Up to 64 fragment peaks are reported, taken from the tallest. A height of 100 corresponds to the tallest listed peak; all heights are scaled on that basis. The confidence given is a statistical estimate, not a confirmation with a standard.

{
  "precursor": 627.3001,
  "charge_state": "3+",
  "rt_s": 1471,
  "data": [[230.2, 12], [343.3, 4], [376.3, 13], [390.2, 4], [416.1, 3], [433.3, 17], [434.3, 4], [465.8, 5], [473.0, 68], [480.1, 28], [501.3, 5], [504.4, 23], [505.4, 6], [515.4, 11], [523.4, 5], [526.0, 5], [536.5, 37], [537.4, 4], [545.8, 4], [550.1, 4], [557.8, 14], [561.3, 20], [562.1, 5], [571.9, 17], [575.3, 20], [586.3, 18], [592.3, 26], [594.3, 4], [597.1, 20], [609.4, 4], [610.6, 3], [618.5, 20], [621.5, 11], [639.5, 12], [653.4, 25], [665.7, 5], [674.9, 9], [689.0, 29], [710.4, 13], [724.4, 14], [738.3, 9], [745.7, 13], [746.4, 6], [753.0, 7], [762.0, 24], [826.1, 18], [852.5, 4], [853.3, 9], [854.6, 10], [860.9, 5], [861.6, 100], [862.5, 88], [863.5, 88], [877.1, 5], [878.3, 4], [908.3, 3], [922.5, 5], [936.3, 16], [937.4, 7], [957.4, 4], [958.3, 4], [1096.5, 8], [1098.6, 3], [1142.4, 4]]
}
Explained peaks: y1 +K(tmt) (376.3), y2 +G (433.3), y3 +A (504.4), y4 +A (575.3), y7 +ALY (922.5), y11²⁺ (745.7), b1 +(tmt)-C(cam) (390.2), b2 +C(cam) (550.1), b3 +C(cam) (710.4), b5 +PE(na) (958.3), b6²⁺ +A (515.4), b7 +L (1142.4), b7²⁺ (571.9), b8²⁺ +Y (653.4), b9²⁺ +A (689.0), b10²⁺ +A (724.4), b11²⁺ +G (753.0), prec-H2O³⁺ (621.5), y2+i (434.3), y3+i (505.4)
First choice: (tmt)-C(cam)C(cam)C(cam)PEALYAAGK(tmt), carrying a sodium ion in place of a proton (+21.982 Da) at an undetermined site (40%)

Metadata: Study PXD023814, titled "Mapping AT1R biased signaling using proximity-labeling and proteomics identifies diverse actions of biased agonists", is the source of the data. Sampled organism(s): Homo sapiens. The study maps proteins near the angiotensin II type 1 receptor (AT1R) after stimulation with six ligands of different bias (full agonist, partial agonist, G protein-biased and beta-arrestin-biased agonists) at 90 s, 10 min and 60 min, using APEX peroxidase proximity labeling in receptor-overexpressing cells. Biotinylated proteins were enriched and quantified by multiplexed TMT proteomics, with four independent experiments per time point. The digesting enzyme was trypsin. The method of fragmentation was CID. Fragments were measured at unit resolution, so match them within 0.5 m/z.